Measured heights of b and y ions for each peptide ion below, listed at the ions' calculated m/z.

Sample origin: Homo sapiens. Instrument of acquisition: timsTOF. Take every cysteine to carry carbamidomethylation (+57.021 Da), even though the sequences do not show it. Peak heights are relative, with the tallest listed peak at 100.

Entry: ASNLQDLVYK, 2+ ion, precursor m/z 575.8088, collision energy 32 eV
273.12 54 b3
310.18 79 y2
386.20 16 b4
409.24 34 y3
522.33 46 y4
629.29 16 b6
637.36 27 y5
742.37 19 b7
765.41 100 y6
841.44 20 b8
878.50 40 y7
992.54 52 y8
1004.50 26 b9
1079.57 15 y9

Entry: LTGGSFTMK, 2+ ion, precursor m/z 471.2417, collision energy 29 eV
379.20 25 y3
526.27 53 y4
613.30 57 y5
670.32 43 y6
727.34 53 y7
828.39 100 y8

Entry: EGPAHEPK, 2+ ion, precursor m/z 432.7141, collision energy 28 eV
244.17 59 y2
373.21 33 y3
492.22 100 b5
510.27 76 y4
581.30 41 y5
621.26 43 b6
678.36 25 y6
735.38 33 y7

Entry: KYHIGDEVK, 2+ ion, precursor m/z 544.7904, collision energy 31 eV
292.17 60 b2
429.22 77 b3
542.31 8 b4
547.27 73 y5
599.33 22 b5
660.36 100 y6
714.36 50 b6
797.42 52 y7
843.40 34 b7
942.47 49 b8
960.48 37 y8

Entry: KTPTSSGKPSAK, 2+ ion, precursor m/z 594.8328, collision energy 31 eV
402.23 93 y4
530.33 51 y5
587.35 89 y6
761.42 72 y8
787.43 100 b8
862.46 55 y9
959.52 84 y10
1060.56 79 y11

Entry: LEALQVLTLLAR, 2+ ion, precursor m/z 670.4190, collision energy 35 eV
243.13 15 b2
314.17 100 b3
359.24 26 y3
427.26 32 b4
472.32 33 y4
555.31 28 b5
573.37 51 y5
654.38 12 b6
686.46 45 y6
785.52 26 y7
913.58 43 y8
1026.67 23 y9
1094.68 7 b10
1097.70 23 y10
1226.75 15 y11

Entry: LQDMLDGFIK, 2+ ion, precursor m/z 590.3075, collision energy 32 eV
242.15 20 b2
260.20 20 y2
357.18 16 b3
407.27 23 y3
464.29 50 y4
488.22 21 b4
579.31 45 y5
601.30 11 b5
692.40 51 y6
773.35 12 b7
823.44 30 y7
920.42 5 b8
938.47 100 y8
1066.52 33 y9

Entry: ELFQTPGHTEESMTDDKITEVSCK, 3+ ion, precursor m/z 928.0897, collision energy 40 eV
493.24 58 y4
518.26 90 b4
619.31 93 b5
648.31 66 y11^2+
723.33 63 y6
836.42 82 y7
910.44 100 b8
936.91 50 y16^2+
1033.95 37 y18^2+
1082.48 12 y19^2+
1194.57 68 y10
1197.03 72 y21^2+
1295.61 39 y11
1356.61 45 b12

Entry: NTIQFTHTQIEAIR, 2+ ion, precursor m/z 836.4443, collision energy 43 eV
329.18 83 b3
457.24 92 b4
488.28 93 y4
601.37 93 y5
604.31 100 b5
705.36 43 b6
729.43 57 y6
830.47 75 y7
842.42 43 b7
967.53 47 y8
1068.58 33 y9
1215.65 38 y10
1343.71 55 y11

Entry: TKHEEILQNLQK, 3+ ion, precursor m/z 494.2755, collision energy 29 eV
275.17 48 y2
367.21 70 b3
388.26 42 y3
496.25 37 b4
502.30 45 y4
547.29 32 b9^2+
625.29 89 b5
626.34 47 y10^2+
630.36 100 y5
690.39 17 y11^2+
738.38 57 b6
743.44 33 y6

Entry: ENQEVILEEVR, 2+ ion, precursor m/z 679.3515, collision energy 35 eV
372.15 52 b3
403.23 48 y3
532.27 34 y4
600.26 50 b5
645.36 68 y5
758.44 42 y6
826.43 100 b7
857.51 20 y7
986.55 23 y8
1114.61 43 y9

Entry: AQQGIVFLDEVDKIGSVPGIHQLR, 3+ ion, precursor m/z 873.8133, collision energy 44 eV
385.18 54 b4
410.74 97 y7^2+
416.26 80 y3
498.27 61 b5
553.32 54 y4
597.34 45 b6
652.89 91 y12^2+
666.40 23 y5
710.41 80 y13^2+
723.43 33 y6
759.94 43 y14^2+
820.48 43 y7
919.55 46 y8
938.52 61 y17^2+
1006.58 20 y9
1012.05 74 y18^2+
1061.59 100 y19^2+
1063.60 46 y10
1118.13 21 y20^2+
1146.64 42 y21^2+
1210.67 31 y22^2+
1304.78 37 y12

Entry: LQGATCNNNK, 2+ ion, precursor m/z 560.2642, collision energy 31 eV
242.15 18 b2
299.17 76 b3
375.20 64 y3
649.27 53 y5
750.32 26 y6
821.36 21 y7
859.37 40 b8
878.38 100 y8

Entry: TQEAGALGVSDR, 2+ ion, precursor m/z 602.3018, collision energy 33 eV
359.16 65 b3
377.18 67 y3
533.27 97 y5
558.25 96 b6
646.35 100 y6
671.34 45 b7
717.39 57 y7
774.41 60 y8
845.45 72 y9
974.49 53 y10